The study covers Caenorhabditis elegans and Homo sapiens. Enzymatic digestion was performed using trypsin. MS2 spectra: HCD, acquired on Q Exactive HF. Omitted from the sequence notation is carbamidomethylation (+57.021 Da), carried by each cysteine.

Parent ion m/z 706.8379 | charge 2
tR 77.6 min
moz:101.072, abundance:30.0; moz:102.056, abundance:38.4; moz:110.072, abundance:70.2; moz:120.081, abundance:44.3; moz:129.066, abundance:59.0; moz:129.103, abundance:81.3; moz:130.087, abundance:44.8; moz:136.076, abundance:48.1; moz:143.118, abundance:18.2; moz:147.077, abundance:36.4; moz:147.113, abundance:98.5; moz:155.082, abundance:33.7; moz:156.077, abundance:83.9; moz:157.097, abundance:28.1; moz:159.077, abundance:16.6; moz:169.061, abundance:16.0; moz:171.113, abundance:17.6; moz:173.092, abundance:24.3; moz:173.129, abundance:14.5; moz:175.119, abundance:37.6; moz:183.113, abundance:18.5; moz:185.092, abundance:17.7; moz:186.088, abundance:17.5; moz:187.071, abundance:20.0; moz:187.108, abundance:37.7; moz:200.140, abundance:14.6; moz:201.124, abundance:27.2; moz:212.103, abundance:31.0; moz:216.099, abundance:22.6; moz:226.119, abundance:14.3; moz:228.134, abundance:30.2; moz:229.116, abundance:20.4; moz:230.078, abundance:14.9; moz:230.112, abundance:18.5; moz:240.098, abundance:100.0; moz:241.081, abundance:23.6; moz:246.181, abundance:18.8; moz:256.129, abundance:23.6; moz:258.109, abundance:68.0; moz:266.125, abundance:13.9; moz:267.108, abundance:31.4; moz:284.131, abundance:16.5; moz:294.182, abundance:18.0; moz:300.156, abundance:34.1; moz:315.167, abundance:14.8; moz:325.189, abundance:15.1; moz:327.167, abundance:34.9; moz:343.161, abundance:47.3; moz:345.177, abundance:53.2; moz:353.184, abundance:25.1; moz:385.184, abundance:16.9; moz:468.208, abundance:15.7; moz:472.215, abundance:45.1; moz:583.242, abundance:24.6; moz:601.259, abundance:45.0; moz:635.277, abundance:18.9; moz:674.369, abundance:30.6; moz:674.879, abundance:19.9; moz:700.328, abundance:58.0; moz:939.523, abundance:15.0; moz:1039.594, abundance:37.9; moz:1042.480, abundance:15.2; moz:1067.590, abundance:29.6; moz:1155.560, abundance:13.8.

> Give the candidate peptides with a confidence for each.
#1 EQLDNIVESTQH, 0.99

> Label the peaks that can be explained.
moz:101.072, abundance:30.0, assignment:Q immonium; moz:102.056, abundance:38.4, assignment:a1; moz:110.072, abundance:70.2, assignment:H immonium; moz:120.081, abundance:44.3, assignment:unassigned; moz:129.066, abundance:59.0, assignment:unassigned; moz:129.103, abundance:81.3, assignment:unassigned; moz:130.087, abundance:44.8, assignment:unassigned; moz:136.076, abundance:48.1, assignment:unassigned; moz:143.118, abundance:18.2, assignment:unassigned; moz:147.077, abundance:36.4, assignment:unassigned; moz:147.113, abundance:98.5, assignment:unassigned; moz:155.082, abundance:33.7, assignment:unassigned; moz:156.077, abundance:83.9, assignment:y1; moz:157.097, abundance:28.1, assignment:unassigned; moz:159.077, abundance:16.6, assignment:unassigned; moz:169.061, abundance:16.0, assignment:unassigned; moz:171.113, abundance:17.6, assignment:unassigned; moz:173.092, abundance:24.3, assignment:unassigned; moz:173.129, abundance:14.5, assignment:unassigned; moz:175.119, abundance:37.6, assignment:unassigned; moz:183.113, abundance:18.5, assignment:unassigned; moz:185.092, abundance:17.7, assignment:unassigned; moz:186.088, abundance:17.5, assignment:unassigned; moz:187.071, abundance:20.0, assignment:unassigned; moz:187.108, abundance:37.7, assignment:unassigned; moz:200.140, abundance:14.6, assignment:unassigned; moz:201.124, abundance:27.2, assignment:unassigned; moz:212.103, abundance:31.0, assignment:unassigned; moz:216.099, abundance:22.6, assignment:unassigned; moz:226.119, abundance:14.3, assignment:unassigned; moz:228.134, abundance:30.2, assignment:unassigned; moz:229.116, abundance:20.4, assignment:unassigned; moz:230.078, abundance:14.9, assignment:unassigned; moz:230.112, abundance:18.5, assignment:a2; moz:240.098, abundance:100.0, assignment:b2-H2O; moz:241.081, abundance:23.6, assignment:b2-NH3; moz:246.181, abundance:18.8, assignment:unassigned; moz:256.129, abundance:23.6, assignment:unassigned; moz:258.109, abundance:68.0, assignment:b2; moz:266.125, abundance:13.9, assignment:y2-H2O; moz:267.108, abundance:31.4, assignment:y2-NH3; moz:284.131, abundance:16.5, assignment:unassigned; moz:294.182, abundance:18.0, assignment:unassigned; moz:300.156, abundance:34.1, assignment:unassigned; moz:315.167, abundance:14.8, assignment:unassigned; moz:325.189, abundance:15.1, assignment:unassigned; moz:327.167, abundance:34.9, assignment:unassigned; moz:343.161, abundance:47.3, assignment:LDN internal; moz:345.177, abundance:53.2, assignment:unassigned; moz:353.184, abundance:25.1, assignment:b3-H2O; moz:385.184, abundance:16.9, assignment:y3; moz:468.208, abundance:15.7, assignment:b4-H2O; moz:472.215, abundance:45.1, assignment:y4; moz:583.242, abundance:24.6, assignment:b5-NH3; moz:601.259, abundance:45.0, assignment:y5; moz:635.277, abundance:18.9, assignment:unassigned; moz:674.369, abundance:30.6, assignment:unassigned; moz:674.879, abundance:19.9, assignment:unassigned; moz:700.328, abundance:58.0, assignment:y6; moz:939.523, abundance:15.0, assignment:unassigned; moz:1039.594, abundance:37.9, assignment:unassigned; moz:1042.480, abundance:15.2, assignment:y9; moz:1067.590, abundance:29.6, assignment:unassigned; moz:1155.560, abundance:13.8, assignment:y10.

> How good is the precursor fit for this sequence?
The theoretical m/z is 706.8362, which gives an error of +2.3 ppm.